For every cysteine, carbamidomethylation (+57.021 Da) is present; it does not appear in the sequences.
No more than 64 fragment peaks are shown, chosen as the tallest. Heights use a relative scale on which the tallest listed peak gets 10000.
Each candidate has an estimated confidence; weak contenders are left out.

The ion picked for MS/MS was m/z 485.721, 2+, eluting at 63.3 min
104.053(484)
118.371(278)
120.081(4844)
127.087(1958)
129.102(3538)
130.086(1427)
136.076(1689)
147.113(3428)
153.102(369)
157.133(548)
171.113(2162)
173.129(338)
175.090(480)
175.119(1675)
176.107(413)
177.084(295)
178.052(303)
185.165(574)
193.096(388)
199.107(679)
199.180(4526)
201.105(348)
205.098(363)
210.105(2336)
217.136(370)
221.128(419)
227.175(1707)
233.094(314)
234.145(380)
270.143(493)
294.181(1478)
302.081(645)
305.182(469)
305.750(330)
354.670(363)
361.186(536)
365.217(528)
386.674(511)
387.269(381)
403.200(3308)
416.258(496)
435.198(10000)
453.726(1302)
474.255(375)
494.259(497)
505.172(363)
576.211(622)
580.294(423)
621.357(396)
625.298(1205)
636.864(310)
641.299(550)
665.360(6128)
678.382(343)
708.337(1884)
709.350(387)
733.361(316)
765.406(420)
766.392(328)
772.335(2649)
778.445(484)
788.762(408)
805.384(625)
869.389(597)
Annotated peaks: 147.113 [y1], 294.181 [y2], 365.217 [y3], 494.259 [y4], 625.298 [y5], 772.335 [y6], 386.674 [y6^2], 869.389 [y7], 435.198 [y7^2], 199.107 [b2], 129.102 [y1-H2O], 130.086 [y1-NH3], 708.337 [y6-CH4SO], 354.670 [y6-CH4SO^2], 805.384 [y7-CH4SO], 403.200 [y7-CH4SO^2], 171.113 [a2], 453.726 [p-CH4SO^2], 576.211 [PM[+15.9949]MEA internal], 104.053 [imm M], 120.081 [imm F]
Call: TPM[+15.9949]MEAFK
ID confidence: 65%
Competing matches: TPMM[+15.9949]EAFK 30%
The peaks do not settle the modification site.
Species: Liquorilactobacillus hordei

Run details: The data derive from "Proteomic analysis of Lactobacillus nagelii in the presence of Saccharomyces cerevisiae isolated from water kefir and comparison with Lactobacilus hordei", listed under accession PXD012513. Experimental condition: organism: Liquorilactobacillus hordei; strain: TMW 1.1822; material: whole culture cells; treatment: none (single culture); time: 10 hour; medium: water kefir medium. Protease used: trypsin. Note that the data were acquired on Q Exactive HF with HCD fragmentation.